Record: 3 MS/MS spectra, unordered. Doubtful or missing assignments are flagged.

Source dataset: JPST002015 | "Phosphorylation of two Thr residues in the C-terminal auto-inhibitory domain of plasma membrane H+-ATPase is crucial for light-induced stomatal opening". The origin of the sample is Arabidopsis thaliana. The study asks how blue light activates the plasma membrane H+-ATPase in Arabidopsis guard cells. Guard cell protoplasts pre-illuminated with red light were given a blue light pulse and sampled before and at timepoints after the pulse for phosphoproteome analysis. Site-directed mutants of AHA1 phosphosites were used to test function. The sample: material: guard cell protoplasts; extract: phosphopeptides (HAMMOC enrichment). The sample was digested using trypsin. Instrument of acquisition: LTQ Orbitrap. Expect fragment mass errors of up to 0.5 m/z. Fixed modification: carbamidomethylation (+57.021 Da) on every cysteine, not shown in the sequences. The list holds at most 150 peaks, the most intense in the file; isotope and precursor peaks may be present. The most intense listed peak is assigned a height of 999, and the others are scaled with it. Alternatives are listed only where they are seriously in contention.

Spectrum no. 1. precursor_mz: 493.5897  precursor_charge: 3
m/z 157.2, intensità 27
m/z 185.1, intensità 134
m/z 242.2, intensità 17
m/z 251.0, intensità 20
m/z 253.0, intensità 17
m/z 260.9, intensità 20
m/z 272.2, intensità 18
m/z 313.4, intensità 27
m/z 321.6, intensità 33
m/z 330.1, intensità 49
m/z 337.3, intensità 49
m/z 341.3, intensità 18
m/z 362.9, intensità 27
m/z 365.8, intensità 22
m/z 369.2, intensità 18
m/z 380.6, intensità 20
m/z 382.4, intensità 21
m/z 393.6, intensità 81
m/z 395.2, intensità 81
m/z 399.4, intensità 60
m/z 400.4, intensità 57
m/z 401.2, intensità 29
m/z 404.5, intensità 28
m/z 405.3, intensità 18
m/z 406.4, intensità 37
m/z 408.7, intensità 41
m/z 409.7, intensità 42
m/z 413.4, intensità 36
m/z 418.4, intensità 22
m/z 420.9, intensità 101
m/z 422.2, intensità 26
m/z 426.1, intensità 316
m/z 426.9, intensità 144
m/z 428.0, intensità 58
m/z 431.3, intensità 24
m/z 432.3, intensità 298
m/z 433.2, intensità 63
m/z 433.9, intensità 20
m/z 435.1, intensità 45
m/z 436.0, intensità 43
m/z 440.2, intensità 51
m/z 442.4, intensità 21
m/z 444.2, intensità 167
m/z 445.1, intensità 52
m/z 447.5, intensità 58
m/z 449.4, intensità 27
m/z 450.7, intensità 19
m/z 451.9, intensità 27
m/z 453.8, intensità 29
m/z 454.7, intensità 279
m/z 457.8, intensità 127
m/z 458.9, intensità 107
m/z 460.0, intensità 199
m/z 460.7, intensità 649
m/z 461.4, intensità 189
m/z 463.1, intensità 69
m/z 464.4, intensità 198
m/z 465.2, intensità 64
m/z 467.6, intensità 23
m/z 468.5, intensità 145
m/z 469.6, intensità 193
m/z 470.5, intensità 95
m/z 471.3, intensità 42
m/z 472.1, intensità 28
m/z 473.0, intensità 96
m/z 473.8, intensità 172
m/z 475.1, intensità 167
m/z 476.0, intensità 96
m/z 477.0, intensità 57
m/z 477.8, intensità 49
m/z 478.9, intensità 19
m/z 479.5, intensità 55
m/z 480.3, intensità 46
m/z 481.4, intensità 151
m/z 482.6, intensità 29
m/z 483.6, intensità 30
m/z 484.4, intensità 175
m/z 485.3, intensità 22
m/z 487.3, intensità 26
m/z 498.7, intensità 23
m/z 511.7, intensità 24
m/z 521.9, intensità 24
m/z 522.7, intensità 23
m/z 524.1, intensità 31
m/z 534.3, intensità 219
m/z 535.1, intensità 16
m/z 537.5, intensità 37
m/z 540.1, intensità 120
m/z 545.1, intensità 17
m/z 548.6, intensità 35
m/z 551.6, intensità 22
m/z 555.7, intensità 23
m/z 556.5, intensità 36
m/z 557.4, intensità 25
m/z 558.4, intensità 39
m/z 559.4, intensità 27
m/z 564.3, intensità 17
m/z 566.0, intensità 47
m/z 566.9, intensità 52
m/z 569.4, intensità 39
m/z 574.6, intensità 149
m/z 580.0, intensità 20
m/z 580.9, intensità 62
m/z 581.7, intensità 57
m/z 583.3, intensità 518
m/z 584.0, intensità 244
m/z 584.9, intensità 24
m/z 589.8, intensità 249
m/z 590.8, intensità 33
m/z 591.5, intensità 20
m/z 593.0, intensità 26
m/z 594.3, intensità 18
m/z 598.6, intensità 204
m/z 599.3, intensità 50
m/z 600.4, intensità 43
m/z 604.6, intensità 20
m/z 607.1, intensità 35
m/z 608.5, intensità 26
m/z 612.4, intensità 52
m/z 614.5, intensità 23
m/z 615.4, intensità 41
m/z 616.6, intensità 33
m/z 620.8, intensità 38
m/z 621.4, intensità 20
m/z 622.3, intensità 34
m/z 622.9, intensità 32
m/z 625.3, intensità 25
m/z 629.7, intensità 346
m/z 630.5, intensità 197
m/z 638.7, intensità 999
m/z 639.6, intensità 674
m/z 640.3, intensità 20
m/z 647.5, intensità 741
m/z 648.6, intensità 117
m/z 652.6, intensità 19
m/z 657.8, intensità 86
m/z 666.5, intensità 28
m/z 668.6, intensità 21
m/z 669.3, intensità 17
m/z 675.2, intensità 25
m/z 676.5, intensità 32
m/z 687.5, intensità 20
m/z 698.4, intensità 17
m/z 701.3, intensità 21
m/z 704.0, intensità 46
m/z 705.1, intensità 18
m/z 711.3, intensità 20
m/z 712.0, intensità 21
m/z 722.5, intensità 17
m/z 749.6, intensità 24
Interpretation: ALQSSLRHS[Phospho]GTIK via the M+1 peak, 0.55; alternatively ALQS[Phospho]SLRHSGTIK via the M+1 peak, 0.15; alternatively ALQSSLRHSGT[Phospho]IK via the M+1 peak, 0.10; alternatively ALQSS[Phospho]LRHSGTIK via the M+1 peak, 0.10
Same sequence; the site is what is uncertain.
Peak identities, taking the likeliest candidate:
| m/z | ion |
|---|---|
| 185.1 | b2 |
| 460.7 | precursor-H3PO4^3+ |
| 534.3 | y10-H3PO4^2+ |
| 540.1 | y9^2+ |
| 583.3 | y10^2+ |
| 598.6 | y11-H3PO4^2+ |
| 647.5 | y11^2+ |

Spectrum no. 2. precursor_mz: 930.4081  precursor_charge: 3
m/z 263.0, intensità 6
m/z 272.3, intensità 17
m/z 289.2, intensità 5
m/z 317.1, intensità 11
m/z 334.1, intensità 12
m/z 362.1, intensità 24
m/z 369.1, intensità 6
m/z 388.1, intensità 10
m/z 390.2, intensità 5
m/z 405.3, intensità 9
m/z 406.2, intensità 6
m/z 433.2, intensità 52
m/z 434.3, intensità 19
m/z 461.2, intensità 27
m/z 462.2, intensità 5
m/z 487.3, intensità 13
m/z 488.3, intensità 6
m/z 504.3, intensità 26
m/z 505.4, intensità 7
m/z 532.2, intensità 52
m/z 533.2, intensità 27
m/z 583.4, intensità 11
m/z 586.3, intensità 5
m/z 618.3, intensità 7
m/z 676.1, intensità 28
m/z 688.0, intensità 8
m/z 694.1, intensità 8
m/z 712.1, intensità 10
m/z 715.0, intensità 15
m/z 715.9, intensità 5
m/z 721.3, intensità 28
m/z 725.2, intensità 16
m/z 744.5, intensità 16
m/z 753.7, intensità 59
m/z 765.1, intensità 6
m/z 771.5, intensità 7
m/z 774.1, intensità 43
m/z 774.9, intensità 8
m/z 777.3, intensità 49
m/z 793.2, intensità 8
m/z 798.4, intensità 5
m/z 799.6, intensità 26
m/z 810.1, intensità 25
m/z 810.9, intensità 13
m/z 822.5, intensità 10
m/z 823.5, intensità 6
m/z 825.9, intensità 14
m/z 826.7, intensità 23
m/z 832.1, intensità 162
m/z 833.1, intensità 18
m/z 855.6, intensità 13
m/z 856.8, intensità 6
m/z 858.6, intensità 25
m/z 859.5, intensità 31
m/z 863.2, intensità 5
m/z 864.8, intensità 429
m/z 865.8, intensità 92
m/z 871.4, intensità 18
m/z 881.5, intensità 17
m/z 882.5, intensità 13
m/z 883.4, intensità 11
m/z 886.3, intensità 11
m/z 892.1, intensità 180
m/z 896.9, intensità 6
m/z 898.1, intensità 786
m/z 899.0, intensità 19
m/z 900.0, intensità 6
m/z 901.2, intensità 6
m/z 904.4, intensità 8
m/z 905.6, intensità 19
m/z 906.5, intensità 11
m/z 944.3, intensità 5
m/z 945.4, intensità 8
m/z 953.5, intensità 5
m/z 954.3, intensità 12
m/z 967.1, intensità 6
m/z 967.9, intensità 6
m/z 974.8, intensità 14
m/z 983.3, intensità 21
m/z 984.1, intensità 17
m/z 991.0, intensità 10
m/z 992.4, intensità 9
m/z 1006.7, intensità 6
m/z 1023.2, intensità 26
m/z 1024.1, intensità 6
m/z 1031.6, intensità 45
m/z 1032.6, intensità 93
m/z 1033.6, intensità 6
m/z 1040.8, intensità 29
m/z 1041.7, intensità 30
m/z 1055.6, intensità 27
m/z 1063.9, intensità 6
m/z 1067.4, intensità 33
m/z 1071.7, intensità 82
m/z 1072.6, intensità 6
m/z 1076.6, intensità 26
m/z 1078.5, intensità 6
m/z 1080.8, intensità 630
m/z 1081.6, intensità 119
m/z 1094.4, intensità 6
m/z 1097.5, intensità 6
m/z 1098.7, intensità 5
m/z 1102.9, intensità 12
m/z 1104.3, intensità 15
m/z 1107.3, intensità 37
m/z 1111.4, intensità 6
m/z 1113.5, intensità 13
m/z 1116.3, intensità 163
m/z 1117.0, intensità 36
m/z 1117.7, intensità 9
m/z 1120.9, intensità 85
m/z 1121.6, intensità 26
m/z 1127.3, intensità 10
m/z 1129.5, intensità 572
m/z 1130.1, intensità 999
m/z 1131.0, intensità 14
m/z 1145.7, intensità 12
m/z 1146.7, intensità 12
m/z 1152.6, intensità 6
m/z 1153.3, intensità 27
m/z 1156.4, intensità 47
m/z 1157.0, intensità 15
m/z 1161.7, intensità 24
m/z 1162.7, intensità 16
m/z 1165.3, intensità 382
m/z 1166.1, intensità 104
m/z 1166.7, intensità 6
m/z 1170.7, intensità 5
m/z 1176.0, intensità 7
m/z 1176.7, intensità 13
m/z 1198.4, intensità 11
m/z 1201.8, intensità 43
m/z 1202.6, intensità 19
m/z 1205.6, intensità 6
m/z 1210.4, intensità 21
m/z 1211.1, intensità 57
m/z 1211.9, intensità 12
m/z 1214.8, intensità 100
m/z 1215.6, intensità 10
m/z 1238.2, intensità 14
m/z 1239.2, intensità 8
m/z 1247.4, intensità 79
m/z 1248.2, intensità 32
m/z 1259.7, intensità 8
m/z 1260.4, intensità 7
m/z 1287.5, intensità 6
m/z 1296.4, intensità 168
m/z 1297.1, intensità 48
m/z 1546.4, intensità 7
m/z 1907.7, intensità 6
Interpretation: VVYVAPPRPPS[Phospho]PVREGS[Phospho]EEGSS[Phospho]PR, 0.60; alternatively VVYVAPPRPPS[Phospho]PVREGSEEGS[Phospho]S[Phospho]PR, 0.15; alternatively VVYVAPPRPPS[Phospho]PVREGS[Phospho]EEGS[Phospho]SPR, 0.10; alternatively anything else, 0.15
Same sequence; the site is what is uncertain.
Peak identities, taking the likeliest candidate:
| m/z | ion |
|---|---|
| 362.1 | b3 |
| 461.2 | b4 |
| 462.2 | b4 13C |
| 532.2 | b5 |
| 774.1 | y13^2+ |
| 810.1 | y21^3+ |
| 832.1 | y22-H3PO4^3+ |
| 864.8 | y22^3+ or y23-H3PO4^3+ |
| 898.1 | precursor-H3PO4^3+ |
| 983.3 | y17-H3PO4^2+ |
| 1032.6 | y17^2+ |
| 1076.6 | b10 |
| 1080.8 | y18^2+ |
| 1116.3 | y20-H3PO4^2+ |
| 1120.9 | y19-H2O^2+ or y19-NH3^2+ |
| 1129.5 | y19^2+ |
| 1165.3 | y20^2+ |
| 1210.4 | b22-H3PO4^2+ |
| 1214.8 | y21^2+ |
| 1247.4 | y22-H3PO4^2+ |
| 1296.4 | y22^2+ |

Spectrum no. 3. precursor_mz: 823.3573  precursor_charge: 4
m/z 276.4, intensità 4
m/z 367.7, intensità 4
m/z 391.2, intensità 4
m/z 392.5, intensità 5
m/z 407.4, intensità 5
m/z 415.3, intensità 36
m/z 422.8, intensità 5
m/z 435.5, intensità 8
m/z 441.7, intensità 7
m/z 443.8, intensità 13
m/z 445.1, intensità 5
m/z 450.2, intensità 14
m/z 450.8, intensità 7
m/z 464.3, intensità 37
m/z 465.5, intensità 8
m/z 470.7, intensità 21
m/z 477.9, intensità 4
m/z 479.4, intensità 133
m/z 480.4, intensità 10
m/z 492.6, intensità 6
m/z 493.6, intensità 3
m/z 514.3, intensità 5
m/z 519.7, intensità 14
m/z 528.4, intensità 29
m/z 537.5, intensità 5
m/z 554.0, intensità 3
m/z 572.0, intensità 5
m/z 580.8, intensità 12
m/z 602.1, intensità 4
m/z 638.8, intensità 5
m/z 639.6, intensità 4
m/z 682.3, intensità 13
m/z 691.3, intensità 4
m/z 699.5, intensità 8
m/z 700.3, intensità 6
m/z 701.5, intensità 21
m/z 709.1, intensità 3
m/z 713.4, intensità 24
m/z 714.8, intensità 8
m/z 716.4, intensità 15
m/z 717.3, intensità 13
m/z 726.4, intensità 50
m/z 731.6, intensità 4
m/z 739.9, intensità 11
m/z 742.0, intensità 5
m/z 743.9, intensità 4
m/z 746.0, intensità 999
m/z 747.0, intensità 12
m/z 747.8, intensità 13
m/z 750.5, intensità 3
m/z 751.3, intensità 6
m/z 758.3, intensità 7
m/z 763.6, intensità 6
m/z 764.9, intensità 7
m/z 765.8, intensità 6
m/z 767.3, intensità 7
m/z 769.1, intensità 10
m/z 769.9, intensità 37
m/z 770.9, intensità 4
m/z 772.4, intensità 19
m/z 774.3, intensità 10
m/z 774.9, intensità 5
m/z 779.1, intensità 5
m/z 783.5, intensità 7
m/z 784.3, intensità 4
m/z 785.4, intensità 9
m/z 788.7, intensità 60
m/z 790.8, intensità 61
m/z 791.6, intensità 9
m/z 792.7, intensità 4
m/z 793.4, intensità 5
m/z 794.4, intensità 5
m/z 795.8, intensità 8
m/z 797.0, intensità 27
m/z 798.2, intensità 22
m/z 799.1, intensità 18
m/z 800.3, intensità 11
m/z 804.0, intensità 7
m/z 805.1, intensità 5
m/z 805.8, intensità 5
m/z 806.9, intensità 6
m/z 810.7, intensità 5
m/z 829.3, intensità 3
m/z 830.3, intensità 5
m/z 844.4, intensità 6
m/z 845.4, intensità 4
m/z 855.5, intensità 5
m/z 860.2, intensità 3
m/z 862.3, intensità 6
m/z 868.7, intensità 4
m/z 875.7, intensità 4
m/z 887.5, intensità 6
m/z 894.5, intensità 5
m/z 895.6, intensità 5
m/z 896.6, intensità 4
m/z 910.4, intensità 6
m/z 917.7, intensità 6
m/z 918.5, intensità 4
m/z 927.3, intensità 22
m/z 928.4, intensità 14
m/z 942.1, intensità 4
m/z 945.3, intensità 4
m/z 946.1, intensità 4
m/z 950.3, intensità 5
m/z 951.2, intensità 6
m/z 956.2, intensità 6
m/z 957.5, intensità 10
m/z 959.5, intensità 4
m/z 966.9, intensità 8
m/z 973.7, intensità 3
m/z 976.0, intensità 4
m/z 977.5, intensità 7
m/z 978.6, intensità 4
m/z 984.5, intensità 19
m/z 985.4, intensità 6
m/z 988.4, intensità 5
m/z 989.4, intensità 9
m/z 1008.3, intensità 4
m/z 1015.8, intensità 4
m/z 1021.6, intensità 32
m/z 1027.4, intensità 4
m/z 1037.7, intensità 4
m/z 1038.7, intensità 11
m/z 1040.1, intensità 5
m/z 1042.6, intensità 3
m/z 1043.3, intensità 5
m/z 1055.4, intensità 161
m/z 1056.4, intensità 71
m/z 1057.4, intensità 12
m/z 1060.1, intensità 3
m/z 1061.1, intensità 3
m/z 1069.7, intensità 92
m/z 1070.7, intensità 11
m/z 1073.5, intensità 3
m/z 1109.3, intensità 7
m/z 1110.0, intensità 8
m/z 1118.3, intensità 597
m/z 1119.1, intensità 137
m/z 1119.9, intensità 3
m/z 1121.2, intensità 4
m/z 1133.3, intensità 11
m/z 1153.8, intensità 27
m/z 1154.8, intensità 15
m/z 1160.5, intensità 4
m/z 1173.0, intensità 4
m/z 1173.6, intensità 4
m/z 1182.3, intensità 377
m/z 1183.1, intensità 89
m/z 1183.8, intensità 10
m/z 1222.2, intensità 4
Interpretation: KFS[Phospho]EQNIGAPPSYEEAVSDSRS[Phospho]PVYSER via the M+1 peak, 0.50; alternatively KFS[Phospho]EQNIGAPPSYEEAVSDSRSPVYS[Phospho]ER via the M+1 peak, 0.20; alternatively KFS[Phospho]EQNIGAPPSYEEAVSDS[Phospho]RSPVYSER via the M+1 peak, 0.10; alternatively anything else, 0.20
Same sequence; the site is what is uncertain.
Peak identities, taking the likeliest candidate:
| m/z | ion |
|---|---|
| 415.3 | b7-H3PO4^2+ |
| 464.3 | b7^2+ |
| 479.4 | b9-H3PO4^2+ |
| 701.5 | b13-H3PO4^2+ |
| 746.0 | y19^3+ |
| 927.3 | b7 |
| 928.4 | b7 13C |
| 1055.4 | b9 |
| 1069.7 | y18^2+ |
| 1118.3 | y19^2+ |
| 1153.8 | y20^2+ |
| 1182.3 | y21^2+ |